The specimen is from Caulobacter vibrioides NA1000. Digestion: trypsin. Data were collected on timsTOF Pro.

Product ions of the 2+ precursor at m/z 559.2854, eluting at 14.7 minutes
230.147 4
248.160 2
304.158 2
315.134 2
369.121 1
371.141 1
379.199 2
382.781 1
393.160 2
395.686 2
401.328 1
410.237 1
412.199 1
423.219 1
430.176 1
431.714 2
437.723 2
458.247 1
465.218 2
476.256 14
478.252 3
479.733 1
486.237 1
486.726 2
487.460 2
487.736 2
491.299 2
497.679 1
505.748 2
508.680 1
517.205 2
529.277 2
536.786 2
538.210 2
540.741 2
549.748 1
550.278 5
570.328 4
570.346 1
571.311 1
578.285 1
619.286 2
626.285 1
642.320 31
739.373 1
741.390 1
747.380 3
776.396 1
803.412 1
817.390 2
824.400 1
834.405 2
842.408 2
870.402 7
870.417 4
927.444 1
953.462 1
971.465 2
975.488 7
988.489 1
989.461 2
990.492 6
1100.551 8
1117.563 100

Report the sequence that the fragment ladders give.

Taking the precursor at m/z 559.2854 with its charge of 2+, we get a neutral mass of 1116.556 Da.

Stepping through the y ions from the C-terminus, beginning from water plus a proton (19.018):
y2 248.160: +229.142 = a gap that fits K + T (order open)
y3 379.199: +131.039 = M
y4 476.256: +97.057 = P
y6 747.380: +271.124 = a gap that fits D + R (order open)
y8 975.488: +228.108 = a gap that fits D + L/I, or E + V, or M + P (order open)
Intact peptide (MH+) less the final y ion: 142.08 = perhaps A + A

b series, reading in from the N-terminus, initial value a proton (1.007):
b? 642.320: +641.313 = a stretch of undetermined residues
b? 739.373: +97.053 = P
b? 870.417: +131.044 = M
b? 971.465: +101.048 = T
Taking water and the last b ion from MH+ leaves 128.09 = K

What the steps support is [gap 142.08][gap 228.108][gap 271.124]PMTK; they leave the rest open.

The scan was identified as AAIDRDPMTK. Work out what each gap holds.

AA accounts for the 142.08 gap (calc. 142.074).
ID accounts for the 228.108 gap (calc. 228.111).
RD accounts for the 271.124 gap (calc. 271.128).
Total: 1116.560 Da calculated, 1116.556 Da from the precursor.

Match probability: 99%
Ion assignments: parent (1117.56), b6 (642.32), y4 (476.26), y8 (975.49), parent-H2O++ (550.28), b8 (870.42), y2-H2O (230.15), y6 (747.38), b9 (971.47), y2 (248.16), y3 (379.20), y7++ (431.71), b9++ (486.24), y4-H2O (458.25), b7 (739.37), b9-H2O (953.46), y8-NH3++ (479.73)